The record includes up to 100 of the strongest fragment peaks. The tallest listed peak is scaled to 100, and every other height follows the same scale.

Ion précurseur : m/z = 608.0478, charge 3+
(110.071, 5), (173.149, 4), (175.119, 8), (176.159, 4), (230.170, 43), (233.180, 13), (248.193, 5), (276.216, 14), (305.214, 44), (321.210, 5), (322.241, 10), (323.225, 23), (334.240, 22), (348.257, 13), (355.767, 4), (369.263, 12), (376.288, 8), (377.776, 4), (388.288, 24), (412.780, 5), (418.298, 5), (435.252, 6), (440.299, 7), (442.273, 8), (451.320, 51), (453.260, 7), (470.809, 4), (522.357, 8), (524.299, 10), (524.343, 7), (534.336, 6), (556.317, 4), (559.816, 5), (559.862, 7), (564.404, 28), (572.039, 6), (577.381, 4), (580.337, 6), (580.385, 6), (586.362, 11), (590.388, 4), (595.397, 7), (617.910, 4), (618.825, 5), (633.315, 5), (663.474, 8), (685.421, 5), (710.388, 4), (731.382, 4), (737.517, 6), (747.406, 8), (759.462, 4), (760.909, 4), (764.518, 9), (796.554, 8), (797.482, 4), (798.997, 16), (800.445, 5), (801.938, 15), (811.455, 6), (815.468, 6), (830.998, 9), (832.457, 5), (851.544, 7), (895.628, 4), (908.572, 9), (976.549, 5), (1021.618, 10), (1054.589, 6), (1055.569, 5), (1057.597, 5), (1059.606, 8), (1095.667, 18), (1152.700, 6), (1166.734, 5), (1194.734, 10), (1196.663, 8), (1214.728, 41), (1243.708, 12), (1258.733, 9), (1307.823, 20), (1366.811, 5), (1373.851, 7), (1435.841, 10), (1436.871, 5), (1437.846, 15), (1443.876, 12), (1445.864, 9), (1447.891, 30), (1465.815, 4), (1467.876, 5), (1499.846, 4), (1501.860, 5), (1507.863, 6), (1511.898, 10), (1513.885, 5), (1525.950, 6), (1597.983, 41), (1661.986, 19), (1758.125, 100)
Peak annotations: y(1) +K[TMTpro] = 451.320 | y(2) +L = 564.404 | y(3) +V = 663.474 | y(4) +T = 764.518 | b(1) +[TMTpro]-K[TMTpro] = 737.517 | b(1)(2+) = 369.263 | b(2)(2+) +S = 412.780 | b(5)(2+) +M[Oxidation]ST = 580.337 | b(6) +V = 1258.733 | y(7)-64 = 1021.618 | b(5)-64 = 1095.667 | b(6)-64 = 1194.734 | b(7)-64 = 1307.823 | a(2) = 796.554 | whole tag = 305.214
ID: [TMTpro]-K[TMTpro]SM[Oxidation]STVLK[TMTpro] - 60% / [TMTpro]-K[TMTpro]SM[Oxidation]STVIK[TMTpro] - 30%
Measured neutral mass: 1821.122 Da

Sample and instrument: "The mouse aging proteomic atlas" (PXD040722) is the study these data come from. In terms of species, the sample is from Mus musculus. Sample details: strain: C57BL/6J; genotype: wild type; mixed in run: ages 6, 15, 24 and 30 months. The protease used was trypsin. Instrument of acquisition: Orbitrap Fusion Lumos.